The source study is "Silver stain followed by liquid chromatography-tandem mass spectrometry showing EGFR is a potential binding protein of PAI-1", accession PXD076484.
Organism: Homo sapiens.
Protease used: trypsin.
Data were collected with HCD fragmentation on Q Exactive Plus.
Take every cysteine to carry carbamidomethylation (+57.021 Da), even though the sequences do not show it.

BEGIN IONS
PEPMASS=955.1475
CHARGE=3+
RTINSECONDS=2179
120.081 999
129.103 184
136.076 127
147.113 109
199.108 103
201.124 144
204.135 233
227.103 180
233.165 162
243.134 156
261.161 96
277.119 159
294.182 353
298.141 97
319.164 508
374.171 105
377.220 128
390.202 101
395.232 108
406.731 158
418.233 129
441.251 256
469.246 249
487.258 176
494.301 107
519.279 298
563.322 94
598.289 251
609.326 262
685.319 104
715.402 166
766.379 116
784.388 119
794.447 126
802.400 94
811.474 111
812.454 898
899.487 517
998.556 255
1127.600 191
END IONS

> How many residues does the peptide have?
It contains 27 residues.

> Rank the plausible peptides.
EPLFESVTSLDSFGNLEVSPPVTVN(deam)GK, 0.98

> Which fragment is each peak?
120.081 F immonium; 812.454 y8+; 899.487 y9+; 319.164 y3+; 294.182 PPV internal; 519.279 y5+; 609.326 PPVTVN(deam) internal; 998.556 y10+; 598.289 b5-H2O+; 469.246 b4-H2O+; 204.135 y2+; 1127.600 y11+; 129.103 y1-H2O+; 227.103 b2+; 487.258 b4+; 715.402 y7+; 233.165 LF-CO internal; 277.119 FE internal; 406.731 y8++; 243.134 LE internal; 201.124 VT internal; 418.233 y4+; 794.447 y8-H2O+; 784.388 b7-H2O+; 147.113 y1+; 395.232 PPVT internal; 494.301 PPVTV internal; 685.319 b6-H2O+; 199.108 a2+; 390.202 LFE internal; 261.161 LF internal; 802.400 b7+

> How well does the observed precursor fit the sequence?
Theoretical m/z = 955.1464, thus error = +1.1 ppm.